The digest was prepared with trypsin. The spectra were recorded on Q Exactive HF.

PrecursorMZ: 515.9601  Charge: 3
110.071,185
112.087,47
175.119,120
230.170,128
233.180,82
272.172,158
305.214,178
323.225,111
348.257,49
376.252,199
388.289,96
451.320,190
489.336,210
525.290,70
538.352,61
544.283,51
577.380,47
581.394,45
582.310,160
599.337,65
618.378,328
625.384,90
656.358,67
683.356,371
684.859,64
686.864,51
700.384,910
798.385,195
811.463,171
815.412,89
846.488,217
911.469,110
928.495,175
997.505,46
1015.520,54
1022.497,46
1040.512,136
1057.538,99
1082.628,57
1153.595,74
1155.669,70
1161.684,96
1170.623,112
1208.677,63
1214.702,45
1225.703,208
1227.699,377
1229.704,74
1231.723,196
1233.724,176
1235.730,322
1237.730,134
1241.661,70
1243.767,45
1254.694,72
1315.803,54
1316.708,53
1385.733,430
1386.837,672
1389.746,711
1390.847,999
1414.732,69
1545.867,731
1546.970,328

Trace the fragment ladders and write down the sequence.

Taking the precursor at m/z 515.9601 with its charge of 3+, we get a neutral mass of 1544.858 Da.

Reading from the C-terminal end, the y series starts at water plus a proton (19.018):
y1 175.119: +156.101 = R
y2 272.172: +97.053 = P
y? 599.337: +327.165 = residues not identified by this step
y? 700.384: +101.047 = T
y? 815.412: +115.028 = D
y? 928.495: +113.083 = L/I
y? 1057.538: +129.043 = E
y? 1170.623: +113.085 = L/I
MH+ - last y ion: 375.24 = A with the terminal +304.21

In the b series, reading runs from the N-terminus and begins at a proton (1.007):
b1 376.252: +375.245 = A with the terminal +304.21
b2 489.336: +113.084 = L/I
b3 618.378: +129.042 = E
b5 846.488: +228.110 = possibly D + L/I, or E + V, or M + P

The steps fix [TMTpro]-ALELDT<gap 327.165>PR, where a mass stands for residues that they leave open. Any L could be I.

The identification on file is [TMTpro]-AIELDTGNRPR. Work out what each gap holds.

- GNR: calculated 327.166, observed 327.165
Peptide mass: 1544.860 Da (calculated).

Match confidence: 99%
Fragment annotation: {"y1": 175.119, "y2": 272.172, "y5": 599.337, "y6": 700.384, "y7": 815.412, "y8": 928.495, "y9": 1057.538, "y10": 1170.623, "b1": 376.252, "b2": 489.336, "b3": 618.378, "b5": 846.488, "y4-NH3": 525.290, "y5-NH3": 582.310, "y6-NH3": 683.356, "y7-NH3": 798.385, "y8-NH3": 911.469, "y9-NH3": 1040.512, "y10-NH3": 1153.595, "a1": 348.257, "prec": 1545.867, "immonium R-NH3": 112.087, "whole tag": 305.214}